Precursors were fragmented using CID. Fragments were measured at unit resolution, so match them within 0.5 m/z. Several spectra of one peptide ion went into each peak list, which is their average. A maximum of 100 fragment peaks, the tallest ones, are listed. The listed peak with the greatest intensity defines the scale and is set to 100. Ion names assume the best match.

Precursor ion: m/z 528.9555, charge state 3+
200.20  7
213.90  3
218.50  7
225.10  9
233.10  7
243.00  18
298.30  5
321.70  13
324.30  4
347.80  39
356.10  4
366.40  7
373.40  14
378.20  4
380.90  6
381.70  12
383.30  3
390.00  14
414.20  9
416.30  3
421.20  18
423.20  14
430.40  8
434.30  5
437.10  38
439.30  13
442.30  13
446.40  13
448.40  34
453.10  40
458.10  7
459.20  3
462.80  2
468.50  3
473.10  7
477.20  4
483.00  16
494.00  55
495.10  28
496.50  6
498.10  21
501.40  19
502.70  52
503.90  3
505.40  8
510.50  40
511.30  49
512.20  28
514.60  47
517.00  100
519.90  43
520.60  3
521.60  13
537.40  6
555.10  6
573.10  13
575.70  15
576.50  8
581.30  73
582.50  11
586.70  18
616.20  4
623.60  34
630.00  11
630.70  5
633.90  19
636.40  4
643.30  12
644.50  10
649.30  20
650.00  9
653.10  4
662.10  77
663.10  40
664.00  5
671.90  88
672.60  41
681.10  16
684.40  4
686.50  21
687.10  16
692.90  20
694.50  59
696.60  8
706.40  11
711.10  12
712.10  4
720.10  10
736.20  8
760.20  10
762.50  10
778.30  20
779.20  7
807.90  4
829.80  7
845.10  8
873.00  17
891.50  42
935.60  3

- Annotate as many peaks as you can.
  423.20  y3
581.30  y5
694.50  y6
347.80  y6^2
453.10  y8^2
510.50  y9^2
623.60  y11^2
671.90  y12^2
681.10  b6
778.30  b7
390.00  b7^2
891.50  b8
446.40  b8^2
502.70  b9^2
477.20  y4-NH3
225.10  b2-H2O
437.10  b4 or b8-H2O^2
494.00  b9-H2O^2 or y4
779.20  b7+i

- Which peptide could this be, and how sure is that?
  ELPPEDPLLSAYIK - near certain

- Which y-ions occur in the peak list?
  y3, y5, y6, y8, y9, y11 and y12.

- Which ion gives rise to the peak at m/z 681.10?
  Peak at m/z 681.10, assigned b6: the first 6 residues (ELPPED), charge 1+.